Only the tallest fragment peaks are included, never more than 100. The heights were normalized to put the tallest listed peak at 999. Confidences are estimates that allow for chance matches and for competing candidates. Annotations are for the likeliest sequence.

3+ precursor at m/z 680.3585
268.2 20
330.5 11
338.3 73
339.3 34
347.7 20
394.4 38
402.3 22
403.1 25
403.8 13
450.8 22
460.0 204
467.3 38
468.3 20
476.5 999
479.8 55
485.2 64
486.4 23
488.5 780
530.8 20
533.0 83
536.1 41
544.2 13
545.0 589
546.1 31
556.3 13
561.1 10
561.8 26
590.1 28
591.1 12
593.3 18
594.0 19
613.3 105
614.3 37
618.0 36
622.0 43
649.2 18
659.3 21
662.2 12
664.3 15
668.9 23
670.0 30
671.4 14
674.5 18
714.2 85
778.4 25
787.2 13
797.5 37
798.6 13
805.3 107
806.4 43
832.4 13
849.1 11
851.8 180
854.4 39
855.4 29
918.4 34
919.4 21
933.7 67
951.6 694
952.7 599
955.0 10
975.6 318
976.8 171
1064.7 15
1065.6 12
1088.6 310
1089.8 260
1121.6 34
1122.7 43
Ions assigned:
y8++ 476.5
b8++ 488.5
y8 951.6
b9++ 545.0
b8 975.6
b9 1088.6
b9 isotope 1089.8
b7++ 460.0
b15++ 851.8
b6 805.3
y4 613.3
b13++ 714.2
y9++ 533.0
y2 338.3
y3 485.2
b6 isotope 806.4
b11++ 622.0
y7 854.4
y6 797.5
y4 isotope 614.3
y11++ 618.0
y10 1121.6
b7 918.4
b4 590.1
y3 isotope 486.4
b2 402.3
b7 isotope 919.4
b5-H2O 659.3
y6 isotope 798.6
b4 isotope 591.1
Proposed peptide: (+229.16)-GDMGSQLGLPGLAQFYR (almost certain)
Modified residues: a TMT 6/10/11-plex tag on the N-terminus | Molecular formula: C88[13C]4H144N23[15N]O26S | Calculated monoisotopic mass: 2038.0509 Da | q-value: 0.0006 | Protein match: Pyruvate kinase (PAPYR_2886, A0ABQ8UQU1) | Order not fixed by the main ion series: G1-D2, M3-G4, S5-Q6, L12-A13, Y16-R17

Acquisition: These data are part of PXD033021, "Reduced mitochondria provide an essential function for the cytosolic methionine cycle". Species sampled: Paratrimastix pyriformis. Differential centrifugation fractions (9 pellets plus cytosol); SP3 trypsin digestion; TMT10plex labelling; pooled and high-pH reversed-phase fractionated into 8 fractions; nanoLC on 50 cm EASY-Spray column, Orbitrap Fusion SPS-MS3. Sample conditions: material: cells; tmt channels: differential centrifugation subcellular fractions (LOPIT). Cleavage enzyme: trypsin. Instrument used: Orbitrap Fusion. Fragmentation used: CID. Low-resolution MS/MS; allow 0.5 m/z on fragment masses.